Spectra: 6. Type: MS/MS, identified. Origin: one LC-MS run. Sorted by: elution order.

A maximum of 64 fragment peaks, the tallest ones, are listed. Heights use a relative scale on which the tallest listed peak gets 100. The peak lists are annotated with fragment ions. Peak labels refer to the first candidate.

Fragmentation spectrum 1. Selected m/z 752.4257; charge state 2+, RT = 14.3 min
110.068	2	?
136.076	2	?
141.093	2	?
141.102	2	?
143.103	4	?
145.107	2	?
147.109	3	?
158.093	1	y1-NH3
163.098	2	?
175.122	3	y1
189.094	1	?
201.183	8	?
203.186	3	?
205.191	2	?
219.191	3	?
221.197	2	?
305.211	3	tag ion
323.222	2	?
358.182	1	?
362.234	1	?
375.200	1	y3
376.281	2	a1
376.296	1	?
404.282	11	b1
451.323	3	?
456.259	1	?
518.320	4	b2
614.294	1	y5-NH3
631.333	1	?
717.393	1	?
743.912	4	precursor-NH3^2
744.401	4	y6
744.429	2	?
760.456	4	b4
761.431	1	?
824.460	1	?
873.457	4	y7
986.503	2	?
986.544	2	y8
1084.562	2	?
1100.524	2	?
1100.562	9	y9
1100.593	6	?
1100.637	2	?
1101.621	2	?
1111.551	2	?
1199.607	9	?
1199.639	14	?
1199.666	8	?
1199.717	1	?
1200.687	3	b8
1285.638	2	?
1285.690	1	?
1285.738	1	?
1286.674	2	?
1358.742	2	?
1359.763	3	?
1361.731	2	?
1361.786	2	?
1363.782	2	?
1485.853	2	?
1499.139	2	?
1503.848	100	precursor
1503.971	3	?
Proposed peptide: [+304.2054]-VNLEIQQAER, high
Calculated monoisotopic mass: 1502.8360 Da | Share of listed intensity explained: 55%

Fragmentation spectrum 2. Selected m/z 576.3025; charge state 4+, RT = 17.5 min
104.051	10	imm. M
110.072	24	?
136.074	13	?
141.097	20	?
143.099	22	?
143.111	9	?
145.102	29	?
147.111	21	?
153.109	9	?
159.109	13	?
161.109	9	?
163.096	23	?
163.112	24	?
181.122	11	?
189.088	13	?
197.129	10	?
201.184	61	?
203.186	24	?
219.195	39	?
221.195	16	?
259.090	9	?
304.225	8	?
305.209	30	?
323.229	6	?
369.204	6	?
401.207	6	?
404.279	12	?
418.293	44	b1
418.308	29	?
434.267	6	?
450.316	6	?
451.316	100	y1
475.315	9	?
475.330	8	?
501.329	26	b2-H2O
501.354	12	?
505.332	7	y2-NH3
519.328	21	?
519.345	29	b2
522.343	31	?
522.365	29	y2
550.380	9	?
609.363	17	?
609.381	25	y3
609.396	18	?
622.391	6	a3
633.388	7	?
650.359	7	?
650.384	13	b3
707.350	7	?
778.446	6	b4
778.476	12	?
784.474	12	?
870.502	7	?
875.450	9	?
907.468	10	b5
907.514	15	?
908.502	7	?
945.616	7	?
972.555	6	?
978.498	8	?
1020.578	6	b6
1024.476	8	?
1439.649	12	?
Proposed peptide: [+304.2054]-LTMQEIDNSNGSVSAK[+304.2054], fairly high
Calculated monoisotopic mass: 2301.2096 Da | Share of listed intensity explained: 29%

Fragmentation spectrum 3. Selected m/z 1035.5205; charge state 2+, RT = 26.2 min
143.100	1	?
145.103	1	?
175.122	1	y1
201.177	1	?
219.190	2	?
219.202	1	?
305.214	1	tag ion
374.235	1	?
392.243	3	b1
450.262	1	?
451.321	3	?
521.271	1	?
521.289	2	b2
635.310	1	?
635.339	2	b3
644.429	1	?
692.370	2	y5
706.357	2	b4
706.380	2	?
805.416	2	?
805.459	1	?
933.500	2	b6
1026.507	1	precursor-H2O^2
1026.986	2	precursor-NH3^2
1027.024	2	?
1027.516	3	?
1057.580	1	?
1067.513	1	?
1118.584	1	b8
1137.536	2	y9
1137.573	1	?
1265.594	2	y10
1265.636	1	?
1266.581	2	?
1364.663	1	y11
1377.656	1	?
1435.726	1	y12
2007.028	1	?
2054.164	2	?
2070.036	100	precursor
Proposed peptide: [+304.2054]-SENAVQANMELEFQR, fairly high
Calculated monoisotopic mass: 2069.0155 Da | Share of listed intensity explained: 78%

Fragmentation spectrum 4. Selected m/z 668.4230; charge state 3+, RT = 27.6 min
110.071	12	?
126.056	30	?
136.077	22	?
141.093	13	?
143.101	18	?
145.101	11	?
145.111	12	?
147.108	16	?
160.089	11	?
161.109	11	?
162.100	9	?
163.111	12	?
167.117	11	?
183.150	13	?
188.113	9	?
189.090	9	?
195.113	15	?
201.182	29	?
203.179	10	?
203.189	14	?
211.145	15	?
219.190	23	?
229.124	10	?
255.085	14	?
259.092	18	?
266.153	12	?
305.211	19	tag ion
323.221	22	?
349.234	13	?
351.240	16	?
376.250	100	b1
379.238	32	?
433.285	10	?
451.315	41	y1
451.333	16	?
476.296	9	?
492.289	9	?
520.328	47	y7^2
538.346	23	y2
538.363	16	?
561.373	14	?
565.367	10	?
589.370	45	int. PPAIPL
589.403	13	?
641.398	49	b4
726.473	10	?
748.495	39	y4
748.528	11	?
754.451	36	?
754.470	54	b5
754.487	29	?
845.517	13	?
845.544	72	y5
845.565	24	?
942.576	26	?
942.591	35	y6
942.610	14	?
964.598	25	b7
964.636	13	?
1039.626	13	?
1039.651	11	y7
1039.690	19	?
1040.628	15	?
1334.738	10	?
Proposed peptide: [+304.2054]-APPAIPLPPPPLSK[+304.2054], high
Calculated monoisotopic mass: 2002.2440 Da | Share of listed intensity explained: 41%

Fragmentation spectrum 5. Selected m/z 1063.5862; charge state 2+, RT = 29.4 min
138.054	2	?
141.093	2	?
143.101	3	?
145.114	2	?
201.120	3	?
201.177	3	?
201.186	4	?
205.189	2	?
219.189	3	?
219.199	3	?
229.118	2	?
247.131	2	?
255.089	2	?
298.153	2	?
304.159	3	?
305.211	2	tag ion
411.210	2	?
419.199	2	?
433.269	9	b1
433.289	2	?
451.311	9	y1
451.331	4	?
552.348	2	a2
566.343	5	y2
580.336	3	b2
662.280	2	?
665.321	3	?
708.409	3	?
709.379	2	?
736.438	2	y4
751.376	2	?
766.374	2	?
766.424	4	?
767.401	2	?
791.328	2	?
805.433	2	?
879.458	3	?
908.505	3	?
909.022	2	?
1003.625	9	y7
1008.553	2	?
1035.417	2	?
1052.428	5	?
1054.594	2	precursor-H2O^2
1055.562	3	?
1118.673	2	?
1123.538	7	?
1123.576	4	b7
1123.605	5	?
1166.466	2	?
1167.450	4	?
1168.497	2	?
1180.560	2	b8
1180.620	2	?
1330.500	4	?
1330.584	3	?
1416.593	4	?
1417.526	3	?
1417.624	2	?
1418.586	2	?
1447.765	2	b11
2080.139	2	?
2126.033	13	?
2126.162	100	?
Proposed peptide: [+304.2054]-QFGEIEDGPLGIDK[+304.2054], high
Calculated monoisotopic mass: 2125.1517 Da | Share of listed intensity explained: 17% | Protein: RRM domain-containing protein (Ahy_A07g031546, A0A445C4D6) | Protein positions: 297-310

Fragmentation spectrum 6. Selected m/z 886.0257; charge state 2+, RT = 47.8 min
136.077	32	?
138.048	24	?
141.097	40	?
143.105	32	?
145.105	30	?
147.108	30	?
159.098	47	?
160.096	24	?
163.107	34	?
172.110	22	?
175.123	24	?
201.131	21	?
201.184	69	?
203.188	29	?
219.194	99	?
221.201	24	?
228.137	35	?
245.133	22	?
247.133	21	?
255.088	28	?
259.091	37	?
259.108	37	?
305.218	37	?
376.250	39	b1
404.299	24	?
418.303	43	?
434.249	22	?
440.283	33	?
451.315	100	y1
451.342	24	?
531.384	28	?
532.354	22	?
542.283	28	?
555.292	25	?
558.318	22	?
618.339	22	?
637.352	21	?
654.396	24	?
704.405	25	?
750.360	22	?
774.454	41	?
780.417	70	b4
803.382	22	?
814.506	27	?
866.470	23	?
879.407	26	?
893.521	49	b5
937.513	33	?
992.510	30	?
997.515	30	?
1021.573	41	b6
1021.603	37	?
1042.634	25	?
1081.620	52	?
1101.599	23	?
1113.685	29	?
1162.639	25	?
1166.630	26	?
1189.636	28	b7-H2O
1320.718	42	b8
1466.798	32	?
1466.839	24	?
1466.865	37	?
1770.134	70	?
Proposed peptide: [+304.2054]-AQEFIQWLK[+304.2054], fairly high
Calculated monoisotopic mass: 1770.0290 Da | Share of listed intensity explained: 17% | Protein: Translation initiation factor eIF2B subunit epsilon (Ahy_B06g081136, A0A444YK54) | Protein positions: 722-730

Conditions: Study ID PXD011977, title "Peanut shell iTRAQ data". This one is from Arachis hypogaea. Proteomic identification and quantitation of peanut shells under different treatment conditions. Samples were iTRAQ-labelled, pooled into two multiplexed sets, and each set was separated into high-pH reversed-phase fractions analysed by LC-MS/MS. Conditions of this sample: run type: fraction series; material: shell; extract: high-pH reversed-phase peptide fraction; itraq channels: mixed treatment conditions. Digestion: trypsin. MS/MS acquired on TripleTOF 5600.